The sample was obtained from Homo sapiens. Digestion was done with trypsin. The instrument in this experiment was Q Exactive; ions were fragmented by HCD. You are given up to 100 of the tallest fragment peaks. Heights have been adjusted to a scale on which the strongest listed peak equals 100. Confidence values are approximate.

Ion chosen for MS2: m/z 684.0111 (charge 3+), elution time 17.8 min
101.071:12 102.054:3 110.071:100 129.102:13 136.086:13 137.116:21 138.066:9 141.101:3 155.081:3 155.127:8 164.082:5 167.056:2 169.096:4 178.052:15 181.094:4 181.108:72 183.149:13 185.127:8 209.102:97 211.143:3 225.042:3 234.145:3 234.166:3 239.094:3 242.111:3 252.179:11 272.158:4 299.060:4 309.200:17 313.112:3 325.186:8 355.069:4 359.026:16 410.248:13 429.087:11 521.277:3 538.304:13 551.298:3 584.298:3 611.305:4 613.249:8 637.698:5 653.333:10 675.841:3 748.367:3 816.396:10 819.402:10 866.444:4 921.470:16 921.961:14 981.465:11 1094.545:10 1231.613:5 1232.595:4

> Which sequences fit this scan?
HAPINSAQHLDNVDQTGPK[Label:13C(6)15N(2)]
Posterior probability: 99%

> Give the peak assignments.
101.071 = immonium Q, 110.071 = immonium H, 137.116 = y1-H2O, 141.101 = internal-AP-CO, 155.081 = internal-GP, 155.127 = y1, 169.096 = internal-AP, 181.108 = a2, 183.149 = internal-PI-CO, 209.102 = b2, 211.143 = internal-PI, 252.179 = y2, 309.200 = y3, 325.186 = internal-PIN, 410.248 = y4, 521.277 = y5-NH3, 538.304 = y5, 653.333 = y6, 816.396 = y15^2+, 819.402 = b8, 866.444 = y8, 921.470 = y17^2+, 981.465 = y9, 1094.545 = y10, 1231.613 = y11